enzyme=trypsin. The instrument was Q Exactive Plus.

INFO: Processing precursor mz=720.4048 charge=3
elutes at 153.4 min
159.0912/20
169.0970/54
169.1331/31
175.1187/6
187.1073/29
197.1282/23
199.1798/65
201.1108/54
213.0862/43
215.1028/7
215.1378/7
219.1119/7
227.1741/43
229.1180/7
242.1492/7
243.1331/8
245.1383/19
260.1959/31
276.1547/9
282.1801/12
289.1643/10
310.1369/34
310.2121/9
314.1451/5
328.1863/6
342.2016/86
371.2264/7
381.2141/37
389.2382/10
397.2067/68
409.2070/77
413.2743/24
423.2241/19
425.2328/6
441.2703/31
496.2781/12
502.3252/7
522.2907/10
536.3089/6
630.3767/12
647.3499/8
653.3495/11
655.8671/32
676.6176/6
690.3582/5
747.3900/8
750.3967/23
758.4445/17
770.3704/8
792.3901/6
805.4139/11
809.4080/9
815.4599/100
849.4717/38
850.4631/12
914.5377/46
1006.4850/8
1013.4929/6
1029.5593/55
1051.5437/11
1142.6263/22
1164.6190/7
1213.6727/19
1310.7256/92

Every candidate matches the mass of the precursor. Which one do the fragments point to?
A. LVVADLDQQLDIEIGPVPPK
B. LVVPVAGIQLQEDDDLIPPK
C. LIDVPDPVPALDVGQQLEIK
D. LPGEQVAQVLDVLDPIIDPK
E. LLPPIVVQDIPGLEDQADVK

C, that is, LIDVPDPVPALDVGQQLEIK. Looking at matched b and y ions, we get 0 for A, 0 for B, 18 for C, 1 for D and 1 for E.

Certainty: 99%
Fragment assignments: 169.10: internal PA, 169.13: internal VP-CO, 187.11: internal DV-CO, 197.13: internal VP, 199.18: a2, 213.09: internal PD, 215.10: internal DV, 215.14: internal LE-CO, 227.17: b2, 229.12: internal ID, 242.15: internal QL, 243.13: internal LE, 260.20: y2, 282.18: internal PAL, 310.14: internal PDP, 314.15: internal GQQ, 328.19: internal IDV, 342.20: b3, 371.23: y3-H2O, 389.24: y3, 397.21: internal PALD, 409.21: internal VPDP, 413.27: a4, 441.27: b4, 496.28: internal PALDV, 502.33: y4, 630.38: y5, 647.35: y12-NH3++, 653.35: b6, 655.87: y12++, 750.40: b7, 758.44: y6, 815.46: y7, 849.47: b8, 914.54: y8, 1029.56: y9, 1142.63: y10, 1213.67: y11, 1310.73: y12